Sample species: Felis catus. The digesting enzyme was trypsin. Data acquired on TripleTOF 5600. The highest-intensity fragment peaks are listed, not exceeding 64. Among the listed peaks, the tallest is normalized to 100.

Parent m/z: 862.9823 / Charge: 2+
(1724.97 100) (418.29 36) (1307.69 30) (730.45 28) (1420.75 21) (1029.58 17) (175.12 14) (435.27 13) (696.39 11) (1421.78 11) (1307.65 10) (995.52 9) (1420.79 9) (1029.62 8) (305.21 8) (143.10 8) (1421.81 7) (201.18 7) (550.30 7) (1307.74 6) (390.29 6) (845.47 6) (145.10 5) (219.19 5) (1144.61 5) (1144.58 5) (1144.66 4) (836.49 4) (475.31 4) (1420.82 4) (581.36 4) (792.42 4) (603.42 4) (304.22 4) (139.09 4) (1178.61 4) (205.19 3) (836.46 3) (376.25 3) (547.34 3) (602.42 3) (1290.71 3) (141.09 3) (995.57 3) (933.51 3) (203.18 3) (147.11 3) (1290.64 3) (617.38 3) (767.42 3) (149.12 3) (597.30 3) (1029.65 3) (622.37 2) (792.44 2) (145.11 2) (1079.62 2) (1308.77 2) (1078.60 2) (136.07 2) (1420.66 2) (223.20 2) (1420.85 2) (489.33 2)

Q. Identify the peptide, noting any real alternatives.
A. [iTRAQ8plex]-IYDALDISLIER (confidence 99%)

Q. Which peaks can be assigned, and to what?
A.
m/z 136.07: immonium Y
m/z 175.12: y1
m/z 305.21: cleaved tag
m/z 390.29: a1
m/z 418.29: b1
m/z 581.36: b2
m/z 696.39: b3
m/z 730.45: y6
m/z 767.42: b4
m/z 845.47: y7
m/z 995.52: b6
m/z 1029.58: y9
m/z 1144.61: y10
m/z 1290.64: y11-NH3
m/z 1290.71: b9-H2O
m/z 1307.69: y11
m/z 1421.81: b10
m/z 1724.97: precursor

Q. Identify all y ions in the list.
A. y1, y6, y7, y9, y10 and y11.

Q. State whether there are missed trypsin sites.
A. Zero missed sites.

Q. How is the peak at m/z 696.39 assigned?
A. For m/z 696.39, the assignment is b3: the first 3 residues (IYD), charge 1+.